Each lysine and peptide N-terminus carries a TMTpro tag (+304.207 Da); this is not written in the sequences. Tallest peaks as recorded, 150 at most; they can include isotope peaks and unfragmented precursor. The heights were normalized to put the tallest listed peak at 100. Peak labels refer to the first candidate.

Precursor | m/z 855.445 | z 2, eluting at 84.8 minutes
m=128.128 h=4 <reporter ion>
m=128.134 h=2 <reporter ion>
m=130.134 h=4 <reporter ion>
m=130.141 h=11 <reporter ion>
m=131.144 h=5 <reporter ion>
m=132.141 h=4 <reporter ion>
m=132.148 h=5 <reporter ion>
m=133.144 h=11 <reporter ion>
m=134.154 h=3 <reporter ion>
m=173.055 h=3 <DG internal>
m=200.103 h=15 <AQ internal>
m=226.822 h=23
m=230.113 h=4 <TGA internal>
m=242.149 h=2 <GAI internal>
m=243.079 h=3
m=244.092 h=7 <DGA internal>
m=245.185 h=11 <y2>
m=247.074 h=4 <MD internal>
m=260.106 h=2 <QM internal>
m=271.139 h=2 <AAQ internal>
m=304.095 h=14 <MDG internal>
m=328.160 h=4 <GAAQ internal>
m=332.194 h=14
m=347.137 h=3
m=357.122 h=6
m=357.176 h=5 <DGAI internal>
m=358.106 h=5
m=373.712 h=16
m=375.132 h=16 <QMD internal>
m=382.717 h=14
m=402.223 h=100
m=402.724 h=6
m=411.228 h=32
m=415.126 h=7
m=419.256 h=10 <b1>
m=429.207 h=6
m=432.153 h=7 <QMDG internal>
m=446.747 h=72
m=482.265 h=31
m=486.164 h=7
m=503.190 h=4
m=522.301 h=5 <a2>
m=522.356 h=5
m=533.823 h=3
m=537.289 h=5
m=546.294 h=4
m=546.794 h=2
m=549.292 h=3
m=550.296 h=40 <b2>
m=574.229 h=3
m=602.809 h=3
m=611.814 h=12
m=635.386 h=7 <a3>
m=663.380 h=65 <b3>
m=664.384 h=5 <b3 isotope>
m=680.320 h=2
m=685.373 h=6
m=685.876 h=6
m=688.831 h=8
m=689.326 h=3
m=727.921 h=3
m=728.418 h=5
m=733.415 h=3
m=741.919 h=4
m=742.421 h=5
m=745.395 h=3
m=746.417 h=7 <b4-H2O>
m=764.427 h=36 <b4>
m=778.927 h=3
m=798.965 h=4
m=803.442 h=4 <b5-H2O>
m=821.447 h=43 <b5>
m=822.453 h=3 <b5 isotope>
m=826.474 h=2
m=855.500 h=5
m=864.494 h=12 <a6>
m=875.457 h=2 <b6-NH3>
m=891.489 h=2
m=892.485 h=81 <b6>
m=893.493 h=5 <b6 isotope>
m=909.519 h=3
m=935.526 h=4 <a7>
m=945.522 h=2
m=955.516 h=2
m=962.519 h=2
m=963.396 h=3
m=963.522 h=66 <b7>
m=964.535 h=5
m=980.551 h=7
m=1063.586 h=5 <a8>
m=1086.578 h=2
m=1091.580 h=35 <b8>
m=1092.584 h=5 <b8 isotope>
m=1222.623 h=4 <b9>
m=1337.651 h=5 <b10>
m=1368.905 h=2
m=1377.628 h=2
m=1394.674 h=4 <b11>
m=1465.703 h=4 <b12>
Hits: {"NMITGAAQMDGAIL": "near certain"}
PTMs: only the fixed ones
Elemental formula: C66[13C]7H125N17[15N]2O23S2
Bond coverage: 12 of 13
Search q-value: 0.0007
Source protein: Elongation factor Tu (tuf, Q6MJ00)
Residues: 91-104
Precursor neutral mass: 1708.875 Da
Termini: one end was not made by the enzyme
Residues whose order the peaks leave open: none

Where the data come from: The proteins underwent trypsin digestion. Instrument = Orbitrap Fusion Lumos.